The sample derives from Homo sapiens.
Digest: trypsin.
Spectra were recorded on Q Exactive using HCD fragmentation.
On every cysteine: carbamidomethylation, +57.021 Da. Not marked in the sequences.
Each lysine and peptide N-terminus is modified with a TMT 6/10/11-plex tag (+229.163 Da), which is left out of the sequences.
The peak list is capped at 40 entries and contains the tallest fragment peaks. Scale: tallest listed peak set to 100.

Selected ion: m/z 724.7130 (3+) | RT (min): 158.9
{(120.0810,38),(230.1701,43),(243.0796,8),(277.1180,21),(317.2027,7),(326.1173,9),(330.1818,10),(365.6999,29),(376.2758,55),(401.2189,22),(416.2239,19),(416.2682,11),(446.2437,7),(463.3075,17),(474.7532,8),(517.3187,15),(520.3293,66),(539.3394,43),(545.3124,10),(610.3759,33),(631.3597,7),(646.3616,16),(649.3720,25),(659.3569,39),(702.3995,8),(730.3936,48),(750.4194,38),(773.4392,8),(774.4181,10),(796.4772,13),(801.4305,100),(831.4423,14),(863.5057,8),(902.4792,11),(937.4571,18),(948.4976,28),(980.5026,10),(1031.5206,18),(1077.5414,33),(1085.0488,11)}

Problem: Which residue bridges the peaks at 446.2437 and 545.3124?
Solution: Difference 99.0687, in line with valine (V) (residue mass 99.0684).

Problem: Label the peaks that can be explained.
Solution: 376.28 y1+; 463.31 y2+; 520.33 y3+; 649.37 y4+; 750.42 y5+; 863.51 y6+; 446.24 b2+; 545.31 b3+; 659.36 b4+; 730.39 b5+; 801.43 b6+; 948.50 b7+; 1077.54 b8+; 631.36 y4-H2O+; 517.32 a3+; 702.40 a5+; 773.44 a6+; 277.12 internal FE; 120.08 immonium F; 230.17 intact tag

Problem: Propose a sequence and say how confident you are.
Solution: ESVNAAFEMTLTEGSK
ID confidence: 98%

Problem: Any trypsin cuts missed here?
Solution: It has none.

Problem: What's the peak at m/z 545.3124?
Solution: m/z 545.3124 corresponds to b3+, i.e. the first 3 residues (ESV), charge 1+.